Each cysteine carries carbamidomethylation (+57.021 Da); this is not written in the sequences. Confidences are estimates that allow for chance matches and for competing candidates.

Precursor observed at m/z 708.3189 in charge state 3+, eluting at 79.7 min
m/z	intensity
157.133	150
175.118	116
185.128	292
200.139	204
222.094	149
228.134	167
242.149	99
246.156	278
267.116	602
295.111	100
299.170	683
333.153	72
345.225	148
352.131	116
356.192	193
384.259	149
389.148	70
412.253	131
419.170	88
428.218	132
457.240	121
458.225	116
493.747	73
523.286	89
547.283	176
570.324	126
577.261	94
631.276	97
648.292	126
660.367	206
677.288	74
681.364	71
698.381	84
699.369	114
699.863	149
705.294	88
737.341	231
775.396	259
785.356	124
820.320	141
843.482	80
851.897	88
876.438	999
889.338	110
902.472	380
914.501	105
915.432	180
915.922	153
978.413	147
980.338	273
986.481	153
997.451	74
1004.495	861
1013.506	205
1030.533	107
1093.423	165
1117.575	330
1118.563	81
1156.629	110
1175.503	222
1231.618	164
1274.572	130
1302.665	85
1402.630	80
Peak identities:
y3	356.19
y4	457.24
b4	458.23
y5	570.32
a6	677.29
y6-NH3	681.36
y6	698.38
b6	705.29
b7	820.32
y8	902.47
b8	980.34
y9-NH3	1013.51
y9	1030.53
b9	1093.42
Likeliest peptide: KEAESCDCLQGFQLTHSL
Chance of being right: 0.99
Monoisotopic mass: 2121.9459 Da
Precursor mass error: -5.2 ppm
Share of listed intensity explained: 18%
Cleavages seen: 10 of 17
Peptide ends: one end was not made by the enzyme
Residues whose order the peaks leave open: K1-E4, S5-C6, G11-F12, H16-L18

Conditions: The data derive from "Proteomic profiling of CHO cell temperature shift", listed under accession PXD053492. Organism(s): Cricetulus griseus. The proteins were cleaved with trypsin. Spectra were recorded on Orbitrap Eclipse using HCD fragmentation.